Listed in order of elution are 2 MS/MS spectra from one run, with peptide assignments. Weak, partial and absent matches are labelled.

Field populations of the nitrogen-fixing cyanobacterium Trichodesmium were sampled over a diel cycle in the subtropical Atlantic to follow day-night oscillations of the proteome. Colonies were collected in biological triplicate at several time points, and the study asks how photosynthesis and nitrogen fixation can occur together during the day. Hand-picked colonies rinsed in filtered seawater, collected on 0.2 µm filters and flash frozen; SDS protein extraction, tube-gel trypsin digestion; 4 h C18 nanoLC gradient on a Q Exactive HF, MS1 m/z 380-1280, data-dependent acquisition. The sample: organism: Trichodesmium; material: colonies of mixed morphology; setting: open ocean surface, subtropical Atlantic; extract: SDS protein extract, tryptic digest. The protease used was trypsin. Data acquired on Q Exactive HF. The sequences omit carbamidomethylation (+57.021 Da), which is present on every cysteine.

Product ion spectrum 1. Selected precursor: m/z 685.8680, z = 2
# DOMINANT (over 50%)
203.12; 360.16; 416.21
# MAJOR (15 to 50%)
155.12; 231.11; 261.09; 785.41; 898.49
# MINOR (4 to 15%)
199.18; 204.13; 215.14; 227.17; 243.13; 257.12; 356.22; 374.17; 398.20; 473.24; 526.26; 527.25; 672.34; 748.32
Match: not identified

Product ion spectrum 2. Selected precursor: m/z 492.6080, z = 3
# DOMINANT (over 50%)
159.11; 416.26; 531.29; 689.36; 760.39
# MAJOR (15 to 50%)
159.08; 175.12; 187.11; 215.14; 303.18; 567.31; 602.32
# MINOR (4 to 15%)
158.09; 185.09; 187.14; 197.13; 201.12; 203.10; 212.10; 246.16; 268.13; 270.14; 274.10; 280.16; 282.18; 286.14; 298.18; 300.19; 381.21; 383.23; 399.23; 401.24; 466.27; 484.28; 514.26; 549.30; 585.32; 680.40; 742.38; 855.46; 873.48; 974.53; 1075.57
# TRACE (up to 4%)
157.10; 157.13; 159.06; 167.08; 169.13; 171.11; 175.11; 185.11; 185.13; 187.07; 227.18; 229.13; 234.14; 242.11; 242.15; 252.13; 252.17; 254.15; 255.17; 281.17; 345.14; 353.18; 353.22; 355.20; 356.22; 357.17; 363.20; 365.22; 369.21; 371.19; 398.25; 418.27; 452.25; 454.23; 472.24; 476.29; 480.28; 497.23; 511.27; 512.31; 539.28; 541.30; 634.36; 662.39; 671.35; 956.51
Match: unidentified